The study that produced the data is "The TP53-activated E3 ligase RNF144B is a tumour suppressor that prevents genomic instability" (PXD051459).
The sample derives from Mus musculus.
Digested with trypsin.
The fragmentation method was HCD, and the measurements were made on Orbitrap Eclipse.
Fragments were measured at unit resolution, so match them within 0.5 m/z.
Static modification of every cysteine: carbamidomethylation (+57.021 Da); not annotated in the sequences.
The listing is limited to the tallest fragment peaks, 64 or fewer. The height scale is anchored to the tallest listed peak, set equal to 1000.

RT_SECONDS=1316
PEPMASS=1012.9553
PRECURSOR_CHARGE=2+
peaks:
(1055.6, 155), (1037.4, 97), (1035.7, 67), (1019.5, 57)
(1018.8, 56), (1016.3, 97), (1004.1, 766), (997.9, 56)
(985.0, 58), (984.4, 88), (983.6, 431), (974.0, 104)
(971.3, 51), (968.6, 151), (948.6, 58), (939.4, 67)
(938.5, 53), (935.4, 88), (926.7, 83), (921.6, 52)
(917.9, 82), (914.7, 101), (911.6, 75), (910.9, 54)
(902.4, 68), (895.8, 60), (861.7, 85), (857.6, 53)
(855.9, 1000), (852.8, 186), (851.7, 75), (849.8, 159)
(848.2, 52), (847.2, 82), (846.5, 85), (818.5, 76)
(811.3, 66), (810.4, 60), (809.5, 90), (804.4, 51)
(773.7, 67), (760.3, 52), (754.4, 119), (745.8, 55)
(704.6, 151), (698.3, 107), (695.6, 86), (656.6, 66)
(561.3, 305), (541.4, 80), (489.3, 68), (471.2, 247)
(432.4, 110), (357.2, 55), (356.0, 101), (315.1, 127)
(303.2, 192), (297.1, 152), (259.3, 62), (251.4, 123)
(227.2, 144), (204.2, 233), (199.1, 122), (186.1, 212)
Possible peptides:
1. EGQPEEDGKEDLHEEVGK	0.99
Formula: C83H129N23O36
Mass error: -0.5 ppm
Cleavages seen: 10 of 17
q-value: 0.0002
Protein's organism: Mus musculus
Residues the ladder does not order: G2-Q3, P4-E5, E6-K9, E10-D11, G17-K18
Marked peaks:
y_2 204.2
y_3 303.2
y_4 432.4
y_5 561.3
y_6 698.3
y_7 811.3
y_9 1055.6
y_15²⁺ 855.9
y_17²⁺ 948.6
b_3 315.1
b_5 541.4
y_2-H2O 186.1
b_3-H2O 297.1
precursor-H2O²⁺ 1004.1